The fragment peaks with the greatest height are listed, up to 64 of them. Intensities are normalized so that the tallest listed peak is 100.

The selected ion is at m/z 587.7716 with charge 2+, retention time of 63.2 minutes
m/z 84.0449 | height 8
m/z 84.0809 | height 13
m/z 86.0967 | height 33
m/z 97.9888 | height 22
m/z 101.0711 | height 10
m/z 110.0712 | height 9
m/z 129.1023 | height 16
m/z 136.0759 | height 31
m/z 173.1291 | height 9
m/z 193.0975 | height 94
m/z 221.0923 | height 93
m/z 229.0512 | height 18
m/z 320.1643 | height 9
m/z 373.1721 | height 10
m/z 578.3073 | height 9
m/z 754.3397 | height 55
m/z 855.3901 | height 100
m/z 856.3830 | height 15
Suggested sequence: GYVTGGSYQDK - 90%
Modifications: none | Calculated mass: 1173.5302 Da | Precursor error: -1.3 ppm | Matched intensity: 79% | Bonds covered: 3 of 10 | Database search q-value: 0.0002 | Stretches of unproven order: G1-Y2, G5-K11
Peak annotations:
m/z 84.0449 | height 8 | ann imm(Q-NH3)
m/z 84.0809 | height 13 | ann imm(K-NH3)
m/z 86.0967 | height 33 | ann none
m/z 97.9888 | height 22 | ann none
m/z 101.0711 | height 10 | ann imm(Q)
m/z 110.0712 | height 9 | ann none
m/z 129.1023 | height 16 | ann y1-H2O
m/z 136.0759 | height 31 | ann imm(Y)
m/z 173.1291 | height 9 | ann none
m/z 193.0975 | height 94 | ann a2
m/z 221.0923 | height 93 | ann b2
m/z 229.0512 | height 18 | ann none
m/z 320.1643 | height 9 | ann b3
m/z 373.1721 | height 10 | ann y3-NH3
m/z 578.3073 | height 9 | ann none
m/z 754.3397 | height 55 | ann y7
m/z 855.3901 | height 100 | ann y8
m/z 856.3830 | height 15 | ann none

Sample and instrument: The sample comes from Caenorhabditis elegans. The study asks how C. elegans encodes a learned salt concentration, and seeks neuronal targets of the kinase PKC-1. Neuron-specific proteins were biotinylated by pan-neuronal TurboID and enriched with streptavidin. Total and phosphopeptide profiles were then compared between pkc-1 loss-of-function mutants and worms expressing gain-of-function pkc-1 pan-neuronally, in triplicate. The sample: material: whole animals, neuronal proteins labelled by TurboID; genotype: pkc-1(nj3) loss of function; pan-neuronal TurboID; time: young adult; extract: streptavidin-enriched proteins, total peptides. The digesting enzyme was trypsin. Instrument and fragmentation method: Q Exactive HF, HCD.